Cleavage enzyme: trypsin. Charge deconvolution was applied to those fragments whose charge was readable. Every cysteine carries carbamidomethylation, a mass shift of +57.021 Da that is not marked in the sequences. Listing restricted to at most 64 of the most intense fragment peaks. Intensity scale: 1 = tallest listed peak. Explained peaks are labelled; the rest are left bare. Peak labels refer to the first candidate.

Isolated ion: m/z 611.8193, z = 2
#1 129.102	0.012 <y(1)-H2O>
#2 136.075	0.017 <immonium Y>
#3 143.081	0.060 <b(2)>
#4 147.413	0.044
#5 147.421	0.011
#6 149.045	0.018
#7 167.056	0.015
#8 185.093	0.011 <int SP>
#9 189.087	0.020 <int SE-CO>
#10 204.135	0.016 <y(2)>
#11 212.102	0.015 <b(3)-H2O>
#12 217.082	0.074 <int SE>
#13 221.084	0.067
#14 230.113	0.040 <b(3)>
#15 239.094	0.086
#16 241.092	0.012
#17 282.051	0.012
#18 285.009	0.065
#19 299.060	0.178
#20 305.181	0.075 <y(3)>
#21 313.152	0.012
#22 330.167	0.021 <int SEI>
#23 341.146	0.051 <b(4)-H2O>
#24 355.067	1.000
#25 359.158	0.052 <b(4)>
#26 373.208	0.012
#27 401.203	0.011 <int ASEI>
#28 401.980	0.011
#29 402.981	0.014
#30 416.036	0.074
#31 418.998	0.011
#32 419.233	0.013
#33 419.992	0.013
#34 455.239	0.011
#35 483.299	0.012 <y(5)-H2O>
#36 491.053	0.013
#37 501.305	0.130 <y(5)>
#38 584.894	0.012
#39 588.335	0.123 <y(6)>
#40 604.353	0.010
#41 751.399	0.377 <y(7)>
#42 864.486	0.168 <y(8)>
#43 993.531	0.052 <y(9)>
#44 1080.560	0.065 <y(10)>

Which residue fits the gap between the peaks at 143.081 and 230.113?
The gap amounts to 87.032; the matching residue is serine (S) at residue mass 87.032.

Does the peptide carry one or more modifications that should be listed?
No reportable modification.

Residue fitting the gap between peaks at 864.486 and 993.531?
Gap of 129.045 observed, consistent with residue mass 129.043 for glutamate (E).

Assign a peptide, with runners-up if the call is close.
  AASEIYSPVTGK (0.99)

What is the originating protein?
Glycine cleavage system H protein (LOC113497827, A0A7E5VYH4, Trichoplusia ni), residues 98 to 109.

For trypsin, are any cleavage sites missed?
No, none.

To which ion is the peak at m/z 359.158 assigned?
m/z: 359.158 | Ion: b(4) | Description: the first 4 residues (AASE), charge 1+